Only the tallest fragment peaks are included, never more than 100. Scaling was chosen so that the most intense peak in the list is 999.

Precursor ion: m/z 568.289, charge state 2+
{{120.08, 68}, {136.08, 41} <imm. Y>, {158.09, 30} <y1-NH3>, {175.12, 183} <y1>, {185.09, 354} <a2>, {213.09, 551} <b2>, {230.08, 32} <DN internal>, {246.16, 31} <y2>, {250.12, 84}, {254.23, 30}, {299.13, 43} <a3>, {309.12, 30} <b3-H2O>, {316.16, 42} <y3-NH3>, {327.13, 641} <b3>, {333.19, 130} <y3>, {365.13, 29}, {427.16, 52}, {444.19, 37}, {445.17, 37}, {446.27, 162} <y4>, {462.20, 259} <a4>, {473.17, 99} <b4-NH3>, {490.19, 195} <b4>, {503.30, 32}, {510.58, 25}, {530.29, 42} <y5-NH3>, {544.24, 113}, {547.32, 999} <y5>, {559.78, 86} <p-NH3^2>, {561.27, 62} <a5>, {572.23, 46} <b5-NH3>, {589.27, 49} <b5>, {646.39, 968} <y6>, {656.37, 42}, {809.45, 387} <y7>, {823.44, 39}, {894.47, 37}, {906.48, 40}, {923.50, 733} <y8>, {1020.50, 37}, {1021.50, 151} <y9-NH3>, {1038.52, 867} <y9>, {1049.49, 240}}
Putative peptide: PDNYVTLSAR (confidence 99%)
Modifications: none; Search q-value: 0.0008; Taxon: Hypsibius exemplaris; Specificity: one end was not made by the enzyme; Stretches of unproven order: none

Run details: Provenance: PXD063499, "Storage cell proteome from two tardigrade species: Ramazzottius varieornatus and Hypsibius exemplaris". Organisms in this study: Ramazzottius varieornatus and Hypsibius exemplaris. The sample: material: storage cells; treatment: starved 48 h. The enzyme used for digestion was trypsin. Fragmentation by HCD; spectra measured on Orbitrap Exploris 480.